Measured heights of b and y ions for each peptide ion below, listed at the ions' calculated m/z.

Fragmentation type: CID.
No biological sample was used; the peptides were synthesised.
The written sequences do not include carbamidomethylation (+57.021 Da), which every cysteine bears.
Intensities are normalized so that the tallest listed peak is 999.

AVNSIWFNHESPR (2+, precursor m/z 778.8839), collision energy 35
272.172   47 "y2"
285.156   17 "b3"
359.204   129 "y3"
370.178   4 "y6^2"
372.188   49 "b4"
443.712   8 "y7^2"
485.272   27 "b5"
488.246   102 "y4"
535.264   2 "b9^2"
536.752   91 "y8^2"
593.294   52 "y9^2"
625.305   160 "y5"
636.810   73 "y10^2"
643.302   11 "b11^2"
671.351   51 "b6"
691.828   1 "b12^2"
693.831   293 "y11^2"
739.348   285 "y6"
743.365   36 "y12^2"
818.420   26 "b7"
886.417   462 "y7"
932.462   12 "b8"
1069.521   68 "b9"
1072.496   999 "y8"
1185.580   90 "y9"
1198.564   145 "b10"
1272.612   41 "y10"
1285.596   70 "b11"
1382.649   6 "b12"
1386.655   27 "y11"

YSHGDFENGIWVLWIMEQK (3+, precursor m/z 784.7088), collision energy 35
223.095   1 "b4^2"
251.103   12 "b2"
268.131   22 "y4^2"
275.171   84 "y2"
324.673   2 "y5^2"
354.143   29 "b6^2"
388.162   28 "b3"
404.214   686 "y3"
417.713   49 "y6^2"
445.183   77 "b4"
474.255   62 "y7^2"
475.686   20 "b8^2"
504.196   25 "b9^2"
535.254   578 "y4"
560.210   151 "b5"
560.738   151 "b10^2"
616.828   174 "y9^2"
648.339   380 "y5"
653.778   516 "b11^2"
673.370   143 "y10^2"
703.312   585 "b12^2"
707.278   39 "b6"
758.903   108 "y12^2"
759.854   745 "b13^2"
823.424   56 "y13^2"
834.418   879 "y6"
836.321   225 "b7"
852.894   568 "b14^2"
896.958   92 "y14^2"
909.436   999 "b15^2"
947.502   530 "y7"
950.364   58 "b8"
954.472   35 "y15^2"
982.982   61 "y16^2"
1007.385   77 "b9"
1039.477   258 "b17^2"
1046.570   272 "y8"
1051.512   48 "y17^2"
1095.028   62 "y18^2"
1103.507   246 "b18^2"
1120.469   229 "b10"
1232.650   206 "y9"
1306.549   38 "b11"
1402.755   4 "y11"
1405.617   47 "b12"
1518.701   15 "b13"
1704.781   5 "b14"

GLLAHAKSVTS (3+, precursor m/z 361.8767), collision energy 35
106.050   4 "y1"
171.113   65 "b2"
207.098   2 "y2"
246.650   1 "b5^2"
261.150   1 "y5^2"
282.169   1 "b6^2"
284.197   11 "b3"
296.669   1 "y6^2"
306.166   1 "y3"
365.198   7 "y7^2"
393.198   2 "y4"
400.717   77 "y8^2"
439.266   13 "b9^2"
457.259   999 "y9^2"
489.790   81 "b10^2"
492.293   2 "b5"
513.801   2 "y10^2"
521.293   2 "y5"
563.330   1 "b6"
592.330   3 "y6"
691.425   1 "b7"
729.389   1 "y7"
877.525   1 "b9"

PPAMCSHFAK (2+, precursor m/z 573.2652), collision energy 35
195.113   14 "b2"
218.150   81 "y2"
266.150   22 "b3"
295.158   22 "y5^2"
365.218   108 "y3"
375.174   14 "y6^2"
391.160   167 "b7^2"
397.190   41 "b4"
464.694   400 "b8^2"
476.212   66 "y8^2"
500.212   482 "b9^2"
502.277   40 "y4"
524.739   999 "y9^2"
557.221   158 "b5"
589.309   49 "y5"
644.253   34 "b6"
749.340   47 "y6"
781.312   233 "b7"
880.380   78 "y7"
928.380   243 "b8"
951.418   121 "y8"
999.418   312 "b9"
1048.470   175 "y9"

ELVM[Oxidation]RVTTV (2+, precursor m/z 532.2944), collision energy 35
219.134   897 "y2"
243.134   141 "b2"
288.179   4 "y5^2"
320.182   404 "y3"
323.173   2 "b5^2"
342.202   64 "b3"
361.697   15 "y6^2"
372.707   7 "b6^2"
411.231   388 "y7^2"
419.250   95 "y4"
423.231   116 "b7^2"
467.773   59 "y8^2"
473.755   999 "b8^2"
489.238   110 "b4"
575.351   382 "y5"
645.339   61 "b5"
722.387   481 "y6"
744.407   495 "b6"
821.455   366 "y7"
845.455   851 "b7"
934.539   5 "y8"
946.503   98 "b8"

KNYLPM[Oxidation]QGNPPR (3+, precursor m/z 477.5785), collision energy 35
136.074   1 "immonium Y"
175.119   22 "y1"
185.116   28 "y3^2"
242.137   13 "y4^2"
243.145   18 "b2"
260.150   7 "b4^2"
270.648   17 "y5^2"
272.172   36 "y2"
308.676   97 "b5^2"
334.677   68 "y6^2"
369.224   562 "y3"
382.194   167 "b6^2"
406.208   39 "b3"
408.195   27 "y7^2"
446.223   184 "b7^2"
456.721   999 "y8^2"
483.267   105 "y4"
513.263   42 "y9^2"
519.293   587 "b4"
531.755   353 "b9^2"
540.289   261 "y5"
580.282   20 "b10^2"
616.345   23 "b5"
651.817   18 "y11^2"
668.347   165 "y6"
763.381   67 "b6"
815.383   10 "y7"
891.439   29 "b7"
948.461   20 "b8"
1025.520   5 "y9"
1062.504   36 "b9"

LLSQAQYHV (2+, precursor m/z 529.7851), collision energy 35
227.175   999 "b2"
255.145   36 "y2"
309.156   5 "y5^2"
314.207   50 "b3"
373.185   20 "y6^2"
416.701   357 "y7^2"
418.208   101 "y3"
442.266   49 "b4"
473.243   95 "y8^2"
513.303   227 "b5"
546.267   81 "y4"
617.304   174 "y5"
641.362   29 "b6"
745.363   85 "y6"
804.425   19 "b7"
832.395   842 "y7"
941.484   11 "b8"
945.479   16 "y8"